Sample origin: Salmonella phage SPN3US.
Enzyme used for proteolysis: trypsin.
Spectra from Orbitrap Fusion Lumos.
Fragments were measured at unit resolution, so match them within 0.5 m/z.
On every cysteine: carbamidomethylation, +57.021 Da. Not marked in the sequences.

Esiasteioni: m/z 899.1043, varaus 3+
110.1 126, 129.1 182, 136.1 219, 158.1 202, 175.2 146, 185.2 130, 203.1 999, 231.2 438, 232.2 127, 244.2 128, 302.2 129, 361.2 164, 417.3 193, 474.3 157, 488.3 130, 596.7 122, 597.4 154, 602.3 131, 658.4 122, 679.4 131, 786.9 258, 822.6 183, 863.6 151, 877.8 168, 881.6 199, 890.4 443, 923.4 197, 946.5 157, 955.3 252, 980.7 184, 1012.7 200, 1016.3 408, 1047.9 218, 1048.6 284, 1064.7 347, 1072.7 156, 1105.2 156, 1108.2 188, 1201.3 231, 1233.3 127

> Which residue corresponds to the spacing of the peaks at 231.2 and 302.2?
The peaks are 71.0 apart, matching alanine (A) with residue mass 71.0.

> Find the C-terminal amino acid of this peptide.
R = arginine.

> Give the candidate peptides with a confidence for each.
1. MVADALADFSREEHLM[Oxidation]ALNYVAGR (confidence 0.99)

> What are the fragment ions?
imm(H) at 110.1, imm(Y) at 136.1, y1-NH3 at 158.1, y1 at 175.2, a2 at 203.1, b2 at 231.2, b3 at 302.2, b4 at 417.3, b5 at 488.3, y6 at 679.4, b14++ at 786.9, y22+++ at 822.6, y8 at 863.6, y15++ at 881.6, y16++ at 955.3, y17++ at 1012.7, y18++ at 1047.9, y22++ at 1233.3

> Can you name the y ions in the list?
y1, y6, y8, y15, y16, y17, y18 and y22.

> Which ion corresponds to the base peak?
m/z 203.1, ion a2, the first 2 residues (MV), charge 1+, minus CO.

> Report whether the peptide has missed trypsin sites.
The count is 1, after R11.

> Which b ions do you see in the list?
b2, b3, b4, b5 and b14.